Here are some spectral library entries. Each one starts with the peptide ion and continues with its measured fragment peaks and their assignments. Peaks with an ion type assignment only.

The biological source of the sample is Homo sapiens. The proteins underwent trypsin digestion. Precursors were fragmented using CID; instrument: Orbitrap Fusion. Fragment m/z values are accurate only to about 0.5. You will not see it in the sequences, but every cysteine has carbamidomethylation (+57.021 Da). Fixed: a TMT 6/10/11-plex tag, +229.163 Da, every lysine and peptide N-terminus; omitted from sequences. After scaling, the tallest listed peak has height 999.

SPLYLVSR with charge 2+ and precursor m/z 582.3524
(175.1, 73)[y(1)]  (289.2, 112)[a(1)]  (317.2, 295)[b(1)]  (344.1, 44)[y(3)-NH3]  (474.1, 64)[y(4)]  (499.1, 62)[a(3)]  (573.5, 933)[precursor-H2O++]  (637.3, 80)[y(5)]
(690.3, 326)[b(4)]  (691.4, 50)[b(4) isotope]  (803.3, 431)[b(5)]  (847.5, 999)[y(7)]  (902.3, 223)[b(6)]  (989.3, 180)[b(7)]  (990.5, 46)[b(7) isotope]
Match probability: 99%

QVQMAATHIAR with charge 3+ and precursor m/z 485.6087
(299.2, 93)[y(5)++]  (358.9, 355)[b(4)++ or y(3)]  (394.3, 168)[b(5)++]  (479.7, 999)[precursor-H2O+++]  (496.2, 200)[y(4)]  (497.3, 72)[y(4) isotope]  (549.0, 120)[b(8)++]  (585.3, 345)[b(3)]
(597.5, 268)[y(5)]  (668.3, 235)[y(6)]  (739.3, 146)[y(7)]
Match probability: 99%

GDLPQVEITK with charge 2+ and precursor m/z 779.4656
(376.3, 260)[y(1)]  (402.3, 874)[b(2)]  (403.2, 111)[b(2) isotope]  (477.4, 326)[y(2)]  (487.4, 108)[a(3)]  (515.3, 459)[b(3)]  (516.3, 73)[b(3) isotope]  (590.4, 266)[y(3)]
(591.5, 75)[y(3) isotope]  (701.4, 80)[y(4)-H2O]  (719.5, 310)[y(4)]  (740.3, 345)[b(5)]  (741.4, 90)[b(5) isotope]  (818.3, 186)[y(5)]  (839.4, 184)[b(6)]  (946.5, 63)[y(6)]
(968.4, 301)[b(7)]  (1043.3, 999)[y(7)]  (1081.5, 262)[b(8)]  (1156.4, 487)[y(8)]  (1157.3, 159)[y(8) isotope]  (1182.7, 96)[b(9)]
Match probability: 99%

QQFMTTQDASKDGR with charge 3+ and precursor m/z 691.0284
(232.2, 651)[y(2)]  (358.3, 178)[b(1)]  (486.4, 172)[b(2)]  (489.6, 122)[y(7)++]  (631.8, 999)[b(9)-H2O++]  (633.3, 235)[b(3)]  (764.3, 135)[b(4)]  (793.7, 306)[y(12)++]
(857.6, 169)[y(13)++]  (948.5, 264)[b(6)-H2O]  (959.5, 311)[y(7)-H2O]
Match probability: 99%